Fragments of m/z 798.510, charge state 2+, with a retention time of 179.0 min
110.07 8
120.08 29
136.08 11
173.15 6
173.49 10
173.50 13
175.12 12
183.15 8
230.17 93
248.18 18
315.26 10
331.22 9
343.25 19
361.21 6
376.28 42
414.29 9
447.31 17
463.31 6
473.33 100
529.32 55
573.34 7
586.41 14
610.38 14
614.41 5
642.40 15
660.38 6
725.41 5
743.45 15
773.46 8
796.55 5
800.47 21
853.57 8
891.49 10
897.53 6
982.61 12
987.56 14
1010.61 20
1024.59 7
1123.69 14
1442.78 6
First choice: [+229.1629]-LADLTGPIIPK[+229.1629], 99%
PTMs: a TMT 6/10/11-plex tag on the N-terminus and a TMT 6/10/11-plex tag on K11 | Calculated mass: 1595.0064 Da | Share of listed intensity explained: 67% | Bonds covered: 10 of 10 | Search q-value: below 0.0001 | Observed mass: 1595.005 Da | Order taken from the database: none
Annotation: y2 (473.33), whole tag (230.17), b3 (529.32), y1 (376.28), b6 (800.47), b8 (1010.61), b1 (343.25), b4 (642.40), b5 (743.45), y3 (586.41), b9 (1123.69), a8 (982.61), a1 (315.26), b2 (414.29), y6 (853.57), b7 (897.53), y5 (796.55), a4 (614.41)
Probable second peptide in the scan: [+229.1629]-TLESLVDFSK[+229.1629] [z=2] - y2 (463.31), b3 (573.34), y3 (610.38), b4 (660.38), y4 (725.41), b5 (773.46), b7 (987.56), y7 (1024.59)

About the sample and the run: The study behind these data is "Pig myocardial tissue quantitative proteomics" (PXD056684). Organism: Sus scrofa domesticus. Recorded for this sample: strain: Large White; material: myocardial tissue. Protease: trypsin. Fragmentation by HCD; spectra measured on Orbitrap Fusion.